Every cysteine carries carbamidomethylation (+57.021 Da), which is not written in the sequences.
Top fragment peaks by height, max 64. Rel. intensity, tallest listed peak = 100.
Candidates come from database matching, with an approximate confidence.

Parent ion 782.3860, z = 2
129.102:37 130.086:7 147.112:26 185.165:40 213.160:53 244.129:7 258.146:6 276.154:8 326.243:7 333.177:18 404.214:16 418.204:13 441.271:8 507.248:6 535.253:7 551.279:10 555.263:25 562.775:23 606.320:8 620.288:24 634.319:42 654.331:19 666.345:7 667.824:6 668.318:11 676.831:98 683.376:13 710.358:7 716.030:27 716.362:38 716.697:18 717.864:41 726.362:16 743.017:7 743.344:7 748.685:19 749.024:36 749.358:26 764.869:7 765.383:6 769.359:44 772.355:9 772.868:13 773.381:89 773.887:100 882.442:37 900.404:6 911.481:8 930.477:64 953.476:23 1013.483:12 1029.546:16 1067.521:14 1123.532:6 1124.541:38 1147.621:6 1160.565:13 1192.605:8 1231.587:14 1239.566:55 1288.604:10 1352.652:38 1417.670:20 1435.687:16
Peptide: EIRDEEQLFAGEK (0.99)
Modifications: none
Chemical formula: C67H106N18O25
Calculated mass: 1562.7577 Da
Intensity explained: 31%
Backbone bonds with an ion: 8 of 12
Source protein: Pre-mRNA-splicing factor ATP-dependent RNA helicase-like protein cdc28 (cdc28, Q10752)
Location: 258-270
Precursor neutral mass: 1562.757 Da
Annotated peaks:
y1-H2O	129.102
y1-NH3	130.086
y1	147.112
y2-H2O	258.146
y2	276.154
y3	333.177
y4	404.214
b8++	507.248
y5	551.279
y12++	717.864
b6	772.355
precursor-H2O++	773.381
precursor-NH3++	773.887
b7	900.404
b8	1013.483
b9	1160.565
b10	1231.587
b11	1288.604
b12	1417.670

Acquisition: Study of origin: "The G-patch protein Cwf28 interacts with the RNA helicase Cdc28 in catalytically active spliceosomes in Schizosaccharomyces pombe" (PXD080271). The sample comes from Schizosaccharomyces pombe. Sample details: strain: h- cwf28-TAP::KanMX4; genotype: Cwf28 C-terminally TAP-tagged; material: tandem affinity purification eluate from cells; treatment: bait: Cwf28-TAP; medium: YE + 5S, 32 °C; extract: tandem affinity purification, tryptic digest. Cleaved with trypsin. Note that the data were acquired on LTQ Orbitrap Elite with HCD fragmentation.